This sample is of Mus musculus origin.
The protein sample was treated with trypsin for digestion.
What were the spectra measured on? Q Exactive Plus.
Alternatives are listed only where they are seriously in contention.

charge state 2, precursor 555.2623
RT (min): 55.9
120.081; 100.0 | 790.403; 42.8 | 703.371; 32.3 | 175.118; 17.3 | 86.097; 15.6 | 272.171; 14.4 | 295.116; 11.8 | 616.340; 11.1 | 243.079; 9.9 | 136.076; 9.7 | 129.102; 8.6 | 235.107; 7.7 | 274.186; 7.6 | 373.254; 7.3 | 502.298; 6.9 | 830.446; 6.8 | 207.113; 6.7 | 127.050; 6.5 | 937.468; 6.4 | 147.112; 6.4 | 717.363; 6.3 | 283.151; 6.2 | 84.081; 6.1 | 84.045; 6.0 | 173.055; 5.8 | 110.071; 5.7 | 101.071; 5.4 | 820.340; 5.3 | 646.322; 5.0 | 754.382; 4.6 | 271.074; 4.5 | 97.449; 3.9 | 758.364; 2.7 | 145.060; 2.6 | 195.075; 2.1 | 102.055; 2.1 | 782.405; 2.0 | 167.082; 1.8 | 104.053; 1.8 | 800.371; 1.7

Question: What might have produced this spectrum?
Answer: GDFSSNEVVR (99%)

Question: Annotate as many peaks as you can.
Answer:
84.05,imm E-H2O
102.06,imm E
120.08,imm F
145.06,a2+
173.06,b2+
175.12,y1+
207.11,int(FS-CO)
235.11,int(FS)
274.19,y2+
373.25,y3+
502.30,y4+
616.34,y5+
703.37,y6+
790.40,y7+
937.47,y8+

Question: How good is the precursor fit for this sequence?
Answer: The expected m/z is 555.2647, making the error -4.4 ppm.